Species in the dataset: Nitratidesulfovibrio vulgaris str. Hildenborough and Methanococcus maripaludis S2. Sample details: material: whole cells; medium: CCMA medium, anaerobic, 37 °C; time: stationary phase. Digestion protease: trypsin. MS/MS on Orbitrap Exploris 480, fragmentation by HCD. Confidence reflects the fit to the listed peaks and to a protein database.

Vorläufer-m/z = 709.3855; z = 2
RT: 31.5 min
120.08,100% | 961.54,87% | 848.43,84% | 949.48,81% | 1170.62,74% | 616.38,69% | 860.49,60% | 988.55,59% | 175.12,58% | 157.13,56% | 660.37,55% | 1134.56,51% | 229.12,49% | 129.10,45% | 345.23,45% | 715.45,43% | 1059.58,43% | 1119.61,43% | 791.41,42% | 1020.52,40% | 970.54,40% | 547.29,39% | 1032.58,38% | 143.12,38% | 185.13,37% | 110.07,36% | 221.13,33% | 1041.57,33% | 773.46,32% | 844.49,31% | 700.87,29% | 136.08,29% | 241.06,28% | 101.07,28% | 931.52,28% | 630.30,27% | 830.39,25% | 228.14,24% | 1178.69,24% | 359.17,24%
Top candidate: GIINATGPFSDGLR, fairly confident
PTMs: none | Molecular formula: C62H100N18O20 | Monoisotopic mass: 1416.7361 Da | Mass error: +14.3 ppm | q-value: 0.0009 | Source protein: Glycerol-3-phosphate dehydrogenase (DVU_3132, Q726H6) | Position in protein: 225-238 | Stretches of unproven order: G1-I3, P8-F9, S10-D11, G12-L13
Fragment ions: 120.08: immonium F, 848.43: y8, 949.48: y9, 175.12: y1, 1134.56: y11, 345.23: y3, 791.41: y7, 1020.52: y10, 547.29: y5, 143.12: a2, 700.87: prec-NH3++
Likely interfering peptide: LDASATSILTEAAR (2+), giving 229.12: b2, 660.37: y6, 773.46: y7, 860.49: y8, 961.54: y9, 1032.58: y10, 1119.61: y11